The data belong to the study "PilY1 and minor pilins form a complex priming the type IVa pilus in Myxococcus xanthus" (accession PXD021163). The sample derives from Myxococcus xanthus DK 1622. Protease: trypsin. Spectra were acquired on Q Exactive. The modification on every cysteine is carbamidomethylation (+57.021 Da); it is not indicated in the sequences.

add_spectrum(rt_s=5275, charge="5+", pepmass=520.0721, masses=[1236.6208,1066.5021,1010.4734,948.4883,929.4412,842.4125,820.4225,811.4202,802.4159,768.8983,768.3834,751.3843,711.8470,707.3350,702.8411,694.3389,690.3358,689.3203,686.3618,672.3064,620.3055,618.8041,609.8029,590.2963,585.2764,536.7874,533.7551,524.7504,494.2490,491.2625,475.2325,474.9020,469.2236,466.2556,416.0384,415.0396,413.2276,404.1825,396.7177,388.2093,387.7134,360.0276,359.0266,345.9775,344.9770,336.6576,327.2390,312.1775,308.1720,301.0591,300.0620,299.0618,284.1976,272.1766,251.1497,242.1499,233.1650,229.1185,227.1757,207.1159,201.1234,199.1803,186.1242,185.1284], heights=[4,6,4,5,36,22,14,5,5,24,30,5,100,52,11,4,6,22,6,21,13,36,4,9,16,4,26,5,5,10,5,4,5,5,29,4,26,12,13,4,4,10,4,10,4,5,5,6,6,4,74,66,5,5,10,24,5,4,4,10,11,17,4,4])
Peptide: AGKYAESLAGLIWGLHSGLSGDTHR
ID confidence: 99%
Modifications: none | Calculated monoisotopic mass: 2595.3194 Da | Matched intensity: 65% | Cleavages seen: 16 of 24 | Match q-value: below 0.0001 | Source protein: Amidohydrolase family protein (MXAN_0094, Q1DG46) | Protein's organism: Myxococcus xanthus | Measured neutral mass: 2595.324 Da | Residues the ladder does not order: A1-A5, A9-G10, G18-L19, G21-D22, H24-R25
What each peak is: 711.8470 (y13^2+), 707.3350 (b7), 929.4412 (y9), 618.8041 (y12^2+), 768.3834 (y14^2+), 533.7551 (y10^2+), 413.2276 (y3), 242.1499 (int(LAG)), 689.3203 (b7-18), 842.4125 (y8), 672.3064 (y6), 199.1803 (int(LI-28)), 585.2764 (y5), 820.4225 (b8), 620.3055 (b6), 702.8411 (y13-18^2+), 201.1234 (int(SL)), 251.1497 (int(LH)), 207.1159 (y3^2+), 491.2625 (b5), 590.2963 (y11^2+), 308.1720 (int(GLH)), 1066.5021 (y10), 312.1775 (y2), 524.7504 (y10-18^2+), 802.4159 (b8-18), 284.1976 (int(GLI)), 494.2490 (int(WGLH)), 336.6576 (y6^2+), 475.2325 (y13^3+ isotope), 948.4883 (b10), 185.1284 (int(LA)), 474.9020 (y13^3+), 1236.6208 (y12), 186.1242 (int(GK)), 609.8029 (y12-18^2+), 227.1757 (int(LI))